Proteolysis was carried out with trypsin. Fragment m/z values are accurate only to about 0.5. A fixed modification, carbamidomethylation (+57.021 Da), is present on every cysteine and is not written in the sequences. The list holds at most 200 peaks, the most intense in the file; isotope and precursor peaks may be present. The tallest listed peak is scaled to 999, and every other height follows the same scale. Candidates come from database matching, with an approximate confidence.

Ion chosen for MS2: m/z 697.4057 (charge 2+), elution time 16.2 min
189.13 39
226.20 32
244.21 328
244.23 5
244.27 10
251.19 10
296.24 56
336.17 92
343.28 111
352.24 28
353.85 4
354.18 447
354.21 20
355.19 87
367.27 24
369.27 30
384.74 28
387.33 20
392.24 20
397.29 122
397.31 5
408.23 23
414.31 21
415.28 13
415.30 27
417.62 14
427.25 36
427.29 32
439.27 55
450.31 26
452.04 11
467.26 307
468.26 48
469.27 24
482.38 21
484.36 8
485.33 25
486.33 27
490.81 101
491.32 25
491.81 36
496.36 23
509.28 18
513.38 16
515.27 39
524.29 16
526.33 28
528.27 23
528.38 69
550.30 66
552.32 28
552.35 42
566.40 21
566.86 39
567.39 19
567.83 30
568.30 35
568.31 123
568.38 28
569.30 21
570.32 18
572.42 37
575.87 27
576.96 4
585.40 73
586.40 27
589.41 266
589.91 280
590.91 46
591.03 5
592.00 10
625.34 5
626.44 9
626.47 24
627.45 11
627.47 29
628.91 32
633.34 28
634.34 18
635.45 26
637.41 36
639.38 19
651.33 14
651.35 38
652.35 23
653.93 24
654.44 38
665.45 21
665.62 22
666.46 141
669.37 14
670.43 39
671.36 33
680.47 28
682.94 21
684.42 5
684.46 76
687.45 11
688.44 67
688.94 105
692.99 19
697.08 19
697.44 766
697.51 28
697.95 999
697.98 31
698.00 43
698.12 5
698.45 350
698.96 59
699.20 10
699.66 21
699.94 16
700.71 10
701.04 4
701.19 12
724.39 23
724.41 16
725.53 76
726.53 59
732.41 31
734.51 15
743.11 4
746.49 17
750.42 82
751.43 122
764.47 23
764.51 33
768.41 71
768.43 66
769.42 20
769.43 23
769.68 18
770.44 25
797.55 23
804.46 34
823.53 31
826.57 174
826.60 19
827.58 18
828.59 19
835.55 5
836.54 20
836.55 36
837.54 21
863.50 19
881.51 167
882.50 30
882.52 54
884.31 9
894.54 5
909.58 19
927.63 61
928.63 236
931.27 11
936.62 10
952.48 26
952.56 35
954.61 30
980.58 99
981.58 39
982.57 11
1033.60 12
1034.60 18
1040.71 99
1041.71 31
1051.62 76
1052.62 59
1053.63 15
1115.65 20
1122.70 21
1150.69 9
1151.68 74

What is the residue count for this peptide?
13 amino acid residues.

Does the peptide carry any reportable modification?
No reportable modification.

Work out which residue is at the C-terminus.
Lysine, symbol K.

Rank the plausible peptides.
SEHLTTVLVAVPK
Match confidence: 99%
Other possibilities: none

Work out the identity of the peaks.
b3 at 354.18, y2 at 244.21, b4 at 467.26, y11++ at 589.41, y8 at 826.57, b8 at 881.51, b5 at 568.31, y4-NH3 at 397.29, y3 at 343.28, b9++ at 490.81, b9 at 980.58, y10 at 1040.71, b3-H2O at 336.17, b7-H2O at 750.42, y7 at 725.53, b10 at 1051.62, b7 at 768.41, precursor-H2O++ at 688.44, b5-H2O at 550.30, y9 at 927.63, b10 isotope at 1052.62, a4 at 439.27, b4 isotope at 468.26, b9 isotope at 981.58, a2 at 189.13, b6-H2O at 651.35, y2-H2O at 226.20, y10 isotope at 1041.71, b8 isotope at 882.50, y6 at 626.47, y5-NH3 at 496.36, y4 at 414.31, b8-H2O at 863.50, y9-H2O at 909.58, y5 at 513.38, b6 at 669.37, b10-H2O at 1033.60, y6 isotope at 627.45, b11 at 1150.69

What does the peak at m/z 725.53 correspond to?
m/z 725.53 corresponds to y7, i.e. the last 7 residues (VLVAVPK), charge 1+.

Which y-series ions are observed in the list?
y2, y3, y4, y5, y6, y7, y8, y9, y10 and y11.

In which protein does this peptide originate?
V-type proton ATPase subunit C (VMA5, P31412), residues 188 to 200.